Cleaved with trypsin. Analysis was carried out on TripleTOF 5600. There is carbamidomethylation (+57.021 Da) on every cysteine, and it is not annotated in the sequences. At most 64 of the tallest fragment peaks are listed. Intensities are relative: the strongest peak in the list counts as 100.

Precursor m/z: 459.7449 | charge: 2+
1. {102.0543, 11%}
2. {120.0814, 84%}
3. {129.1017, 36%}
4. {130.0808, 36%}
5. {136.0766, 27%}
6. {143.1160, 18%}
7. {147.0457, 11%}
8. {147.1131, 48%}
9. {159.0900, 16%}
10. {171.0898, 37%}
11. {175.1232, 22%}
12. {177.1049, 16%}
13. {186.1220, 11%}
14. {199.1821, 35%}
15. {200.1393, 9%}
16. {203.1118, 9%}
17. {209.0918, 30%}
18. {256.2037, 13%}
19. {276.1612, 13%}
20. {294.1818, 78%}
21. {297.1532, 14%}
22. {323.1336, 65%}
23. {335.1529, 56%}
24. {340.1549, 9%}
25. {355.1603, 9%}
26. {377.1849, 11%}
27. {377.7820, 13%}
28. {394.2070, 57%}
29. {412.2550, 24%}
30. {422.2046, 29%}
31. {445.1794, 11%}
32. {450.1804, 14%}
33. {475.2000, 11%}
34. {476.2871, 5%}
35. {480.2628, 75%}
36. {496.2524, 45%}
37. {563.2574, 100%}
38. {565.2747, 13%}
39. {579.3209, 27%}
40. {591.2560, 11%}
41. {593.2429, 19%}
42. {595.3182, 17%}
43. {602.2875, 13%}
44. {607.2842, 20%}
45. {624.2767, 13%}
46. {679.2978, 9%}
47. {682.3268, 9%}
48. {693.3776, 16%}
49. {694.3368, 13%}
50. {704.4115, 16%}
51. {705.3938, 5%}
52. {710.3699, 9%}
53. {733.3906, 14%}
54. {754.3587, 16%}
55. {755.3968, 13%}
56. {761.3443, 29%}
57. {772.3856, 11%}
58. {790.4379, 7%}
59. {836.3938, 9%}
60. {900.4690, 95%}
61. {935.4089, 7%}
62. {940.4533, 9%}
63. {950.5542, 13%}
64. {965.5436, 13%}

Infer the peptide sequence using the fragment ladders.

For precursor m/z 459.7449 and charge 2+: neutral mass 917.475 Da.

y ions read from the C-terminal end; the starting point is water plus a proton (19.018):
y1 147.1131: +128.0953 = K
y2 294.1818: +147.0687 = F
y3 480.2628: +186.0810 = W
y4 579.3209: +99.0581 = V
y5 693.3776: +114.0567 = N
y6 790.4379: +97.0603 = P
The last y ion falls 128.04 short of MH+, which corresponds to Q

Here is the b series, read from the N-terminus and starting from a proton (1.007):
b? 340.1549: +339.1476 = residues not identified by this step
b? 772.3856: +432.2307 = residues not identified by this step
End of the b ladder to MH+ - H2O: 128.09 = K

For the matched peptide, QPNVWFK, the calculated mass is 917.476 Da.

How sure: 0.99
Fragment annotation:
120.0814 → imm. F
129.1017 → y1-H2O
147.1131 → y1
159.0900 → imm. W
209.0918 → b2-NH3
294.1818 → y2
323.1336 → b3-NH3
340.1549 → b3
422.2046 → b4-NH3
480.2628 → y3
579.3209 → y4
693.3776 → y5
754.3587 → b6-H2O
772.3856 → b6
790.4379 → y6